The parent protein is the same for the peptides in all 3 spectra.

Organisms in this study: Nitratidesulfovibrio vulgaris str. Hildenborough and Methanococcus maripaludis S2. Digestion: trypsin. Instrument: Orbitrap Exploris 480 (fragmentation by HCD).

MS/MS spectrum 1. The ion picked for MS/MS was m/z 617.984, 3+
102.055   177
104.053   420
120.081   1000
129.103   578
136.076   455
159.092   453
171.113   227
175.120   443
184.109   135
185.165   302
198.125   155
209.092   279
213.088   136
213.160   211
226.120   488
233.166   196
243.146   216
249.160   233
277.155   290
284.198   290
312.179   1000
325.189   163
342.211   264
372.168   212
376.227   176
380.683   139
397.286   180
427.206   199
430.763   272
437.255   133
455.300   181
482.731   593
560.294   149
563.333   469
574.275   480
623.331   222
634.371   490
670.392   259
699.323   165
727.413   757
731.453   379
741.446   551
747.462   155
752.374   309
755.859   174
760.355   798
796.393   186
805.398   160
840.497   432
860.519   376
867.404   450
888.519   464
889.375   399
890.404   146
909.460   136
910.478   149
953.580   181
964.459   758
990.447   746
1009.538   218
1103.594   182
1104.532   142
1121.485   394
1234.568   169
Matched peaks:
  312.179 y_2
  120.081 F immonium
  760.355 y_5
  990.447 y_7
  226.120 b_2-NH3
  574.275 y_4
  136.076 Y immonium
  159.092 W immonium
  175.120 y_1
  104.053 M immonium
  1121.485 y_8
  731.453 b_6
  185.165 internal-VI-CO
  277.155 internal-IY
  342.211 b_3
  249.160 internal-IY-CO
  243.146 b_2
  372.168 y_5-NH3++
  213.160 internal-VI
  427.206 y_3
  796.393 y_12-H2O++
  455.300 b_4
  102.055 E immonium
  376.227 internal-VIY
  755.859 y_11++
  1234.568 y_9
  699.323 y_10++
  325.189 b_3-NH3
  805.398 y_12++
  380.683 y_5++
Hits:
#1 NKVIYLMTEWFDHR, probability 99%
Further peaks fit a co-eluting peptide: FGRLPLGFPDEWVYR, charge 3, m/z 617.99; its peaks: y_3 437.255, y_4 623.331, b_7 741.446, y_5 752.374, y_6 867.404, y_7 964.459

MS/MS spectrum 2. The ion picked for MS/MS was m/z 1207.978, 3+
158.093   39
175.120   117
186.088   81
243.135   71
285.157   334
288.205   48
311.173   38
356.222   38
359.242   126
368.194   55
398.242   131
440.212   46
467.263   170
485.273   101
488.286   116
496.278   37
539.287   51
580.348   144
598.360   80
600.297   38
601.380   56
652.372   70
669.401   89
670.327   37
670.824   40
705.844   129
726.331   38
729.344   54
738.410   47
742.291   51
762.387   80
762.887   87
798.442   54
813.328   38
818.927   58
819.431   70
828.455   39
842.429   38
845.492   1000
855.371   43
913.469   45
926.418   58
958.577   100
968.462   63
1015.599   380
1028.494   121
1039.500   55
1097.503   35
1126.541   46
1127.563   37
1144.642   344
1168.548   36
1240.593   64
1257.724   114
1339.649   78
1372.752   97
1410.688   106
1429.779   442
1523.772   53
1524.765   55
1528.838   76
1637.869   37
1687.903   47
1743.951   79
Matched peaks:
  845.492 y_7
  1429.779 y_13
  1015.599 y_9
  1144.642 y_10
  285.157 b_3
  467.263 b_5-H2O
  580.348 b_6-H2O
  398.242 b_4
  359.242 y_3
  1028.494 b_10
  175.120 y_1
  488.286 y_4
  1257.724 y_11
  1410.688 b_14
  485.273 b_5
  958.577 y_8
  1372.752 y_12
  669.401 b_7
  186.088 b_2
  598.360 b_6
  1743.951 y_17
  1339.649 b_13
  1528.838 y_14
  243.135 internal-IE
  652.372 b_7-NH3
  1524.765 b_15 isotope
  798.442 b_8
  1523.772 b_15
  288.205 y_2
  913.469 b_9
  158.093 a_2
  356.222 internal-LIE
  496.278 internal-PDVAL
Hits:
#1 NAVLSLAEDDPDVALIEIGGTVGDIEGLPFLEAIR, probability 99%

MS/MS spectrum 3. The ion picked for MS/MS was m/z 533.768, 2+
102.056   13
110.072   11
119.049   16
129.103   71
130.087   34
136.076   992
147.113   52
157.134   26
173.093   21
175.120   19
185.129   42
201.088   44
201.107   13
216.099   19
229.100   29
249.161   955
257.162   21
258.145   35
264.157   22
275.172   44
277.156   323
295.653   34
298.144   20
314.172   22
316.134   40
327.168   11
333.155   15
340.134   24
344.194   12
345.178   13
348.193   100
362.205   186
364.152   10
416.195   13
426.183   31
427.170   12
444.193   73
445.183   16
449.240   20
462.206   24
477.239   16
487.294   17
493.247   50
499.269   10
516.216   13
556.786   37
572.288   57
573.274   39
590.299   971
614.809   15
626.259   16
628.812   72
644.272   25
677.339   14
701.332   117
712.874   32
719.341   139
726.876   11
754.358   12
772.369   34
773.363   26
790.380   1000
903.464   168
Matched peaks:
  790.380 y_7
  136.076 Y immonium
  590.299 y_5
  249.161 a_2
  277.156 b_2
  362.205 y_3
  903.464 y_8
  719.341 y_6
  701.332 y_6-H2O
  348.193 b_3
  444.193 internal-PMSQ
  129.103 y_1-H2O
  572.288 y_5-H2O
  147.113 y_1
  493.247 y_4
  275.172 y_2
  201.088 internal-AE
  185.129 internal-LA
  316.134 internal-PMS
  573.274 y_5-NH3
  258.145 y_2-NH3
  295.653 y_5++
  130.087 y_1-NH3
  772.369 y_7-H2O
  229.100 internal-PM
  157.134 internal-LA-CO
  314.172 internal-LAE
  257.162 y_2-H2O
  173.093 internal-AE-CO
  298.144 internal-AEP
  449.240 a_4
  216.099 internal-SQ
  477.239 b_4
  102.056 E immonium
  345.178 y_3-NH3
  201.107 internal-PM-CO
  344.194 y_3-H2O
Hits:
#1 YLAEPMSQK, probability 99%

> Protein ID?
CTP synthase (pyrG, Q72BL2, Nitratidesulfovibrio vulgaris).

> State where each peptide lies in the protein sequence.
YLAEPMSQK (79-87), NAVLSLAEDDPDVALIEIGGTVGDIEGLPFLEAIR (125-159), NKVIYLMTEWFDHR (412-425).

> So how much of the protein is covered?
The peptides cover 58 of the 547 residues, i.e. 11%.